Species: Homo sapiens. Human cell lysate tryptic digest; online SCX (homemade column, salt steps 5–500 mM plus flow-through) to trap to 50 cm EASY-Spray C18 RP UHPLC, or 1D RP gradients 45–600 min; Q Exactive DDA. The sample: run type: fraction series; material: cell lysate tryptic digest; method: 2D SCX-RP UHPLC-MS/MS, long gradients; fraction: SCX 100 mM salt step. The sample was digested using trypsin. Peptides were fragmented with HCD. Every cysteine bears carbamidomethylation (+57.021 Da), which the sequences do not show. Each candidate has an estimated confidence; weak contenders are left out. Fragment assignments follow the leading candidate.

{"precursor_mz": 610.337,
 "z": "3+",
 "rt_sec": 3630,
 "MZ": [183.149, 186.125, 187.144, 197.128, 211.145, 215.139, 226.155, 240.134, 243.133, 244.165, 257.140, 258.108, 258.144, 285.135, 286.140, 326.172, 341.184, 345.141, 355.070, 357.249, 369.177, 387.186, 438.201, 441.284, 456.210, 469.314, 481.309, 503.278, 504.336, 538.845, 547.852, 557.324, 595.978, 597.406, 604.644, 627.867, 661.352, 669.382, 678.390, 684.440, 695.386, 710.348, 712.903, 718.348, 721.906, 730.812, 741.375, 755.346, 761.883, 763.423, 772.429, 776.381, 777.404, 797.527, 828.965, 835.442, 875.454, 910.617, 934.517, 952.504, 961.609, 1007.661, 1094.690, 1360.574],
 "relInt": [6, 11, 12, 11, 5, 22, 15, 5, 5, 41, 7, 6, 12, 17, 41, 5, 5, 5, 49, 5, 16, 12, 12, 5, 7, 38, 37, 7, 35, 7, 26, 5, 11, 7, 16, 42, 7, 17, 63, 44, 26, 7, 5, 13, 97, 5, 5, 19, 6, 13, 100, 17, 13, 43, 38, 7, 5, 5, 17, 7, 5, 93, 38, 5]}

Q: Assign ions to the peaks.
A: y2 +PK (244.17); y4 +PK (469.31); y5 +K (597.41); y6 +S (684.44); y7 +I (797.53); y8 +I (910.62); y9 +P (1007.66); y9(2+) (504.34); y10 +S (1094.69); y10(2+) (547.85); y11(2+) +C (627.87); y12(2+) +T (678.39); y13(2+) +S (721.91); y14(2+) +T (772.43); y15(2+) +L (828.97); b2 +(carb)-EL (286.14); b3 +T (387.19); y2-H2O (226.16); y10-H2O(2+) (538.85); y12-H2O(2+) (669.38); y13-H2O(2+) (712.90); y14-H2O(2+) (763.42); b3-H2O (369.18); b4-H2O (456.21); a2 (258.14); int. PI-CO (183.15); int. LT-CO (187.14); int. LT-H2O (197.13); int. PI (211.15); int. LT (215.14); int. SKPK (441.28)

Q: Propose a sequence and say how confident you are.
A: (carb)-ELTSTCSPIISKPKPK (0.99)